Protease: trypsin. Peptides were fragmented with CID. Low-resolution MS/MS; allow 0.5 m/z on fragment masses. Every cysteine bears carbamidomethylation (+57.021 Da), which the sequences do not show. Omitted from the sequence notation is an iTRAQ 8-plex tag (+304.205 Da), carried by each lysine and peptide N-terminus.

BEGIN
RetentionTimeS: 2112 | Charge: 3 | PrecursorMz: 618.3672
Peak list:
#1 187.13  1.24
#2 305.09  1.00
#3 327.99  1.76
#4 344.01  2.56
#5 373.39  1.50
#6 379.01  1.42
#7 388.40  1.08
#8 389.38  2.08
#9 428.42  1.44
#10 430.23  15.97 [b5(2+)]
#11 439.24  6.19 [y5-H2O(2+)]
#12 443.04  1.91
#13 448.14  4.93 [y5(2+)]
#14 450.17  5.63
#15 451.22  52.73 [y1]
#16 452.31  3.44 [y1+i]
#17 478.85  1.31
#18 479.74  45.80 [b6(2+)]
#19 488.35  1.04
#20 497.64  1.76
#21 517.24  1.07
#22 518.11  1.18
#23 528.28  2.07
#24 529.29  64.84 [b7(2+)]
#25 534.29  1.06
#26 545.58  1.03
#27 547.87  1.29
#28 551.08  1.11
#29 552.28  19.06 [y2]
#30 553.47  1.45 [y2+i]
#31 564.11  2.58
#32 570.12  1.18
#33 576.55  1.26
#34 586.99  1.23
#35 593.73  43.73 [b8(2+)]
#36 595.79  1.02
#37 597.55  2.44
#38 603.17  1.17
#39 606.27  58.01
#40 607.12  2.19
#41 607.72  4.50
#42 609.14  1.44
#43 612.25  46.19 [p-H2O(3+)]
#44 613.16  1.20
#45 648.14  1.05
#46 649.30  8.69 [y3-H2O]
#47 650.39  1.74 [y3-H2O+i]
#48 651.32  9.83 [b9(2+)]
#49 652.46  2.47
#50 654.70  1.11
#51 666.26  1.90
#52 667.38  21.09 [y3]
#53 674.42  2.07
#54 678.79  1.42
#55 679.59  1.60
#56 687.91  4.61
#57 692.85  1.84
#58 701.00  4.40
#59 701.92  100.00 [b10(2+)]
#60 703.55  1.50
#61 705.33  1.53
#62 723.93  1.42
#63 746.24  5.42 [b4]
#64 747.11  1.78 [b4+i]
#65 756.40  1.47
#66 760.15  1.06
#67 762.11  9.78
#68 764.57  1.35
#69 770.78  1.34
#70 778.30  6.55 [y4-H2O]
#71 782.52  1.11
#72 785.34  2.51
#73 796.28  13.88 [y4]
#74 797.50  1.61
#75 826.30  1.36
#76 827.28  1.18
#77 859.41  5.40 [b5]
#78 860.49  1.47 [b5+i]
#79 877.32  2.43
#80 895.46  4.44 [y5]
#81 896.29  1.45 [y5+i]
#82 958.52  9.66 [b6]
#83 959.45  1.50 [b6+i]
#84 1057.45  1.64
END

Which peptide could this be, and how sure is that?
NVVEIVVEDTK
Confidence in the match: almost certain

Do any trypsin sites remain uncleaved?
No, none.

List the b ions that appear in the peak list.
b4, b5, b6, b7, b8, b9 and b10.

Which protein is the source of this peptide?
Dihydrolipoyl dehydrogenase, mitochondrial (LPD1, P09624), residues 278 to 288.